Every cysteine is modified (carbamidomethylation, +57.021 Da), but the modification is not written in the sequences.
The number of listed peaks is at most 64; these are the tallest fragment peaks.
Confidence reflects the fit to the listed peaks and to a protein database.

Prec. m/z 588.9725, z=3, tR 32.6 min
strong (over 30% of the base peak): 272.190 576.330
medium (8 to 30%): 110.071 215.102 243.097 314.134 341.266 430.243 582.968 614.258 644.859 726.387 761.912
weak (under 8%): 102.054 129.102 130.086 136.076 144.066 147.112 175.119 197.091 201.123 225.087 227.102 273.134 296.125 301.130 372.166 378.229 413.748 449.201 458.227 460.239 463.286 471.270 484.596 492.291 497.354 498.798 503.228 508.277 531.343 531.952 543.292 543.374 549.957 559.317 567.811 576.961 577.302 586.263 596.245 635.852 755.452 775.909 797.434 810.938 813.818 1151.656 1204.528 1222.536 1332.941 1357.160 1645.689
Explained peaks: 576.330: y10(2+), 272.190: y4(2+), 110.071: imm H, 644.859: y11(2+), 582.968: parent-H2O(3+), 314.134: b3, 761.912: y13(2+), 243.097: b2, 726.387: y12(2+), 215.102: a2, 614.258: b5, 225.087: b2-H2O, 1222.536: b11, 144.066: a1, 136.076: imm Y, 797.434: y14(2+), 227.102: PE internal, 301.130: YH internal, 296.125: b3-H2O, 1151.656: y10, 102.054: imm E, 635.852: y11-H2O(2+), 508.277: y13(3+), 586.263: a5, 484.596: y12(3+), 531.952: y14(3+), 463.286: y8(2+), 567.811: y10-NH3(2+), 378.229: y6(2+), 755.452: y6, 413.748: y7(2+), 273.134: YH-CO internal, 175.119: y1, 1204.528: b11-H2O, 543.374: y4, 596.245: b5-H2O, 372.166: AYH internal
Matches:
* (ac)-EAAYHPEVAPDVRLR | 0.99
Monoisotopic mass: 1763.8955 Da
Mass error: +0.1 ppm
Explained intensity: 81%
Bond coverage: 10 of 14
Source protein: Talin-1 (TLN1, Q9Y490)
Location: 2221-2235
Taxon: Homo sapiens
Observed mass: 1763.896 Da
Order taken from the database: P6-E7, P10-D11, V12-L14

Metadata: The sample was prepared from Homo sapiens. The peptides result from digestion with trypsin. Dissociation method: HCD.